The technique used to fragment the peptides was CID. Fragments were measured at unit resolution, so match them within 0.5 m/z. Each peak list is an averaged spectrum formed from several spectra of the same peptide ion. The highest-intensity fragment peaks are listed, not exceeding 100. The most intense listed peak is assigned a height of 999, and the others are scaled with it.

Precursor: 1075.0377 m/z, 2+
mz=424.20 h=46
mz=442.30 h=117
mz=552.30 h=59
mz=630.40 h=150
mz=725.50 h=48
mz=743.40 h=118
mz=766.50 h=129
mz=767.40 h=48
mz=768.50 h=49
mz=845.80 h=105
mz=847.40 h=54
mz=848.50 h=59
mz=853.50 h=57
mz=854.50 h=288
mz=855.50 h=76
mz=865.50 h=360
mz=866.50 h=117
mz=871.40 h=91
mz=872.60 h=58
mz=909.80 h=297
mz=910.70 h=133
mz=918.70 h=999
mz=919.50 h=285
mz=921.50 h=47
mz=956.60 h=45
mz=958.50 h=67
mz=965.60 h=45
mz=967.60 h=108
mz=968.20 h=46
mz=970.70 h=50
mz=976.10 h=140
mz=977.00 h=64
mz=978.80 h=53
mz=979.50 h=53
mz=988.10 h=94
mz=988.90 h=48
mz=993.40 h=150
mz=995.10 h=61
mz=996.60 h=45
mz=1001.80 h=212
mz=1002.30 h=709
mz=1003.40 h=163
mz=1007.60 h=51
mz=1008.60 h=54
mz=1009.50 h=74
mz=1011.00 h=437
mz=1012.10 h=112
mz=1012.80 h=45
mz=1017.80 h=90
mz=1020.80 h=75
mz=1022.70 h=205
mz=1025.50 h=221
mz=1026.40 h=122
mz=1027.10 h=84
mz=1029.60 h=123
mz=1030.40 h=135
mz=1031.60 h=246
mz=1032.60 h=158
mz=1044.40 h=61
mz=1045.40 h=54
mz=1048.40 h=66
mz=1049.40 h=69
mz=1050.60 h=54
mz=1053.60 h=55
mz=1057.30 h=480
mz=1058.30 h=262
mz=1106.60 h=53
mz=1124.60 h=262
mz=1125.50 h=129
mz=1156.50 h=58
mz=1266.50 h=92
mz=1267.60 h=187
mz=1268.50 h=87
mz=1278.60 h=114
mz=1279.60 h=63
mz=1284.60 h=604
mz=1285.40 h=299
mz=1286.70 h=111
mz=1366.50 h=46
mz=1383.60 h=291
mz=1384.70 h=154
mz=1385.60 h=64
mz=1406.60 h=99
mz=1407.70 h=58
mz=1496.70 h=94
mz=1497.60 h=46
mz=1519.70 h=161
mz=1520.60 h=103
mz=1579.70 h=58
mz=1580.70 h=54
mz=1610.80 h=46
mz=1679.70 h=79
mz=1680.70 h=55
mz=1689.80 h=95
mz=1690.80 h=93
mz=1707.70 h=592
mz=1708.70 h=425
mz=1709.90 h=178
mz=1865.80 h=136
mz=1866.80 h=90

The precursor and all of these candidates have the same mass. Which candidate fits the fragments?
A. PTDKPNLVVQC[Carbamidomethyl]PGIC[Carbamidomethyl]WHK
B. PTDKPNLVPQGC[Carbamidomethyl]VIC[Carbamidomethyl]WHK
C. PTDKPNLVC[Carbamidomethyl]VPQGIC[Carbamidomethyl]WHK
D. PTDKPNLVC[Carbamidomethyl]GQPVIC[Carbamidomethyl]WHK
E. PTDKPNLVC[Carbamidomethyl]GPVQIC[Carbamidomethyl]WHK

Answer: E, PTDKPNLVC[Carbamidomethyl]GPVQIC[Carbamidomethyl]WHK. b and y ion matches: 20 for A, 20 for B, 21 for C, 21 for D and 23 for E.

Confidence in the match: 0.99
Fragment ions: 918.70 (y15++), 1002.30 (b17++), 1284.60 (y10), 1707.70 (y14), 1708.70 (y14 13C), 865.50 (b8), 1285.40 (y10 13C), 1383.60 (y11), 854.50 (y14++), 1124.60 (y9), 1025.50 (b9), 1267.60 (y10-NH3), 1519.70 (b14), 1384.70 (y11 13C), 630.40 (y4), 976.10 (y16++), 1865.80 (b16), 1125.50 (y9 13C), 766.50 (b7), 1026.40 (b9 13C), 743.40 (y5), 866.50 (b8 13C), 442.30 (b4), 1278.60 (b12), 1520.60 (b14 13C), 1406.60 (b13), 1689.80 (y14-H2O), 1496.70 (y12), 871.40 (y6), 1866.80 (b16 13C), 1268.50 (y10-NH3 13C), 1679.70 (b15), 1279.60 (b12 13C), 848.50 (b8-NH3), 872.60 (y6 13C), 1407.70 (b13 13C), 853.50 (y6-H2O), 1680.70 (b15 13C), 847.40 (b8-H2O), 1008.60 (b9-NH3), 1106.60 (y9-H2O), 1007.60 (b9-H2O), 767.40 (b7 13C), 1610.80 (y13), 424.20 (b4-H2O), 1497.60 (y12 13C)